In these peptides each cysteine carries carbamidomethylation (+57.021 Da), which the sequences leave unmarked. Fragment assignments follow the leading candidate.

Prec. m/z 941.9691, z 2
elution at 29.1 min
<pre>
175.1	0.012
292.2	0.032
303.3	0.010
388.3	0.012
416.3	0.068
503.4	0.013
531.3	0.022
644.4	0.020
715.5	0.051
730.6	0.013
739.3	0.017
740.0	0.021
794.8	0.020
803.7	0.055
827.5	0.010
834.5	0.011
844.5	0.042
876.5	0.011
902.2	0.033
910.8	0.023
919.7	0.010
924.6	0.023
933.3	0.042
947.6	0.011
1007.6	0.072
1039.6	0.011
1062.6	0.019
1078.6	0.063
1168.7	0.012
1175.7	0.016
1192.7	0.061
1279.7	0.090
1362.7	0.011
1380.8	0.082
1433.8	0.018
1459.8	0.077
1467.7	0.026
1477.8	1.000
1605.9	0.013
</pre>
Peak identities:
175.1: y1
303.3: y2
416.3: y3
531.3: y4
644.4: y5
715.5: y6
803.7: y14++
827.5: y7-NH3
844.5: y7
876.5: b9
1007.6: y8
1039.6: b10
1078.6: y9
1168.7: b11
1192.7: y10
1279.7: y11
1362.7: y12-H2O
1380.8: y12
1459.8: y13-H2O
1467.7: b14
1477.8: y13
Plausible peptides:
1) GGYKPTSNAYEALDIQR | 99%
Share of listed intensity explained: 84% | Bonds covered: 14 of 16 | Observed mass: 1881.924 Da | Order not shown by the fragments: G1-Y3

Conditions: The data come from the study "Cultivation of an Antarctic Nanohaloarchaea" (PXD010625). Digested with trypsin. The mass spectrometer was Orbitrap Fusion Lumos. Fragment tolerance: 0.5 m/z.